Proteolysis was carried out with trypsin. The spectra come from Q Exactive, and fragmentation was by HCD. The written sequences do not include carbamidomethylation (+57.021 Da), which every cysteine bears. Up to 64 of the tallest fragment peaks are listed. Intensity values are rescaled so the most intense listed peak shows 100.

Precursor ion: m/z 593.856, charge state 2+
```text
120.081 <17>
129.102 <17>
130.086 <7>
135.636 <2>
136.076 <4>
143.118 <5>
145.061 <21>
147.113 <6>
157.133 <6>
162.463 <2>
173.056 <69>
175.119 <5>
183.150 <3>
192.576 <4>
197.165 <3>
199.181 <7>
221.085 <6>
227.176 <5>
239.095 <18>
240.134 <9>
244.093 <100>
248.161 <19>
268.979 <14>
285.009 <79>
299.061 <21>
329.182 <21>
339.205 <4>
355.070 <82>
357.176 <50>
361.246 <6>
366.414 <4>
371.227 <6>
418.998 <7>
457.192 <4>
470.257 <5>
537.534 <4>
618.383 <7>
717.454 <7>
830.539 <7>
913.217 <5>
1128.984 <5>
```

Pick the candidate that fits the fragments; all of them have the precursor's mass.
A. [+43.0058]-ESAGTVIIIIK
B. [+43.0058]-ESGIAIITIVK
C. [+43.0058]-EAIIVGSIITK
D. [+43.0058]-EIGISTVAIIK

[+43.0058]-EAIIVGSIITK, labeled C.

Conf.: good, 90%
Annotation: 129.10 -> y1-H2O | 130.09 -> y1-NH3 | 145.06 -> a1 | 147.11 -> y1 | 173.06 -> b1 | 199.18 -> int(II-CO) | 227.18 -> int(II) | 244.09 -> b2 | 248.16 -> y2 | 329.18 -> a3 | 357.18 -> b3 | 361.25 -> y3 | 371.23 -> int(GSII) | 470.26 -> b4 | 618.38 -> y6 | 717.45 -> y7 | 830.54 -> y8